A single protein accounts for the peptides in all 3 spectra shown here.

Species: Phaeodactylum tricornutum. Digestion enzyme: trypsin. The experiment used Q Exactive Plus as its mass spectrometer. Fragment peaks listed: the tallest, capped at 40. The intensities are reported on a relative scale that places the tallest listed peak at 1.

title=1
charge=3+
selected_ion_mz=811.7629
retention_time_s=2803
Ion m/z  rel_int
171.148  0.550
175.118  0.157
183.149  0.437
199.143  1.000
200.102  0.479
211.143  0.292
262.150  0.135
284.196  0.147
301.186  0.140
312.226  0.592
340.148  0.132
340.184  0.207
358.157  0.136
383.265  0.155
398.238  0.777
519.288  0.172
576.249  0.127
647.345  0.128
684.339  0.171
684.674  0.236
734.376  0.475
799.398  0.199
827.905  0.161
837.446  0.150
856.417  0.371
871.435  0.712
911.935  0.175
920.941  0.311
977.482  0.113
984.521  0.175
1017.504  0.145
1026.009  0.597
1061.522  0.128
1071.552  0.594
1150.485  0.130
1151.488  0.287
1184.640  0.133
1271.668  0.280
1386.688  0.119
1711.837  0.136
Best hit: VVIAPLEGGPNDSISIHSQTGVSR
Estimated confidence: 0.99
Next best: none close
Assigned peaks: 171.148 a2+, 175.118 y1+, 183.149 internal PL-CO, 199.143 b2+, 211.143 internal PL, 262.150 y2+, 284.196 internal VIA, 312.226 b3+, 340.184 internal PLE, 383.265 b4+, 519.288 y5+, 647.345 y6+, 734.376 y7+, 799.398 y15++, 827.905 y16++, 856.417 y17++, 871.435 y8+, 911.935 y18-H2O++, 920.941 y18++, 977.482 y19++, 984.521 y9+, 1017.504 y20-NH3++, 1026.009 y20++, 1061.522 y21++, 1071.552 y10+, 1184.640 y11+, 1271.668 y12+, 1386.688 y13+, 1711.837 y17+

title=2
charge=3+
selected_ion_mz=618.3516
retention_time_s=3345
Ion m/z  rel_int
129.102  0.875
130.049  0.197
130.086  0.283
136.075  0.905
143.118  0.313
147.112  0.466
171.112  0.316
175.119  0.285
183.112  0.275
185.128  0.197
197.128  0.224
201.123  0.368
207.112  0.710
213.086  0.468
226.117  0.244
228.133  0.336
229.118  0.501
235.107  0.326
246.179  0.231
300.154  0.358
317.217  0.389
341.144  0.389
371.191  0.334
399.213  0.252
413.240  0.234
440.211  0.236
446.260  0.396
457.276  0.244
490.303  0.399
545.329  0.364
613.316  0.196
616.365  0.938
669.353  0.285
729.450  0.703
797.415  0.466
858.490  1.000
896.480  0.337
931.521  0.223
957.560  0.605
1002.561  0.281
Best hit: LNKTPDQVVEIAVEAVK
Estimated confidence: 0.99
Next best: none close
Assigned peaks: 129.102 y1-H2O+, 130.086 y1-NH3+, 143.118 internal AV-CO, 147.112 y1+, 171.112 internal AV, 185.128 internal IA, 201.123 internal VE-CO, 213.086 internal PD, 228.133 b2+, 229.118 internal VE, 246.179 y2+, 300.154 internal AVE, 317.217 y3+, 341.144 internal PDQ, 371.191 internal AVEA, 399.213 b7++, 413.240 internal VEIA, 440.211 internal PDQV, 446.260 y4+, 457.276 b4+, 545.329 y5+, 616.365 y6+, 669.353 b6+, 729.450 y7+, 797.415 b7+, 858.490 y8+, 896.480 b8+, 957.560 y9+

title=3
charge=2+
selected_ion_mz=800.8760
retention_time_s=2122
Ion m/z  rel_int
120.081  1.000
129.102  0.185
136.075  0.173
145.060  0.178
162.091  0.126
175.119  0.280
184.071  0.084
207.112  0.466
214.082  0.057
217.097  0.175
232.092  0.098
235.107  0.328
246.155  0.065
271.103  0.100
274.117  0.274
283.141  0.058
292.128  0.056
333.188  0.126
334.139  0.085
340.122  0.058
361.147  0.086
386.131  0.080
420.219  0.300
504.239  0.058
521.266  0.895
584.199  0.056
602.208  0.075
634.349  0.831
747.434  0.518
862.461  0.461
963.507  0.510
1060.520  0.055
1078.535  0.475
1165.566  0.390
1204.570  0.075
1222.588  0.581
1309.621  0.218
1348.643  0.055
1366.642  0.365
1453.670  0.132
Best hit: FSGSGSDTDIITSSAR
Estimated confidence: 0.99
Next best: none close
Assigned peaks: 120.081 imm. F, 145.060 internal SG, 175.119 y1+, 207.112 a2+, 214.082 internal SGS-H2O, 217.097 b2-H2O+, 232.092 internal SGS, 235.107 b2+, 246.155 y2+, 274.117 b3-H2O+, 292.128 b3+, 333.188 y3+, 361.147 b4-H2O+, 420.219 y4+, 504.239 y5-NH3+, 521.266 y5+, 634.349 y6+, 747.434 y7+, 862.461 y8+, 963.507 y9+, 1060.520 y10-H2O+, 1078.535 y10+, 1165.566 y11+, 1204.570 y12-H2O+, 1222.588 y12+, 1309.621 y13+, 1366.642 y14+, 1453.670 y15+

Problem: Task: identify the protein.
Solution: 2-isopropylmalate synthase (PTTT1_LOCUS46617, A0A8J9SG73).

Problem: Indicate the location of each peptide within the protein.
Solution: LNKTPDQVVEIAVEAVK (204-220), VVIAPLEGGPNDSISIHSQTGVSR (575-598), FSGSGSDTDIITSSAR (602-617).

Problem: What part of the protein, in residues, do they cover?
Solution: Sequence coverage is 9% (57 of 663 residues).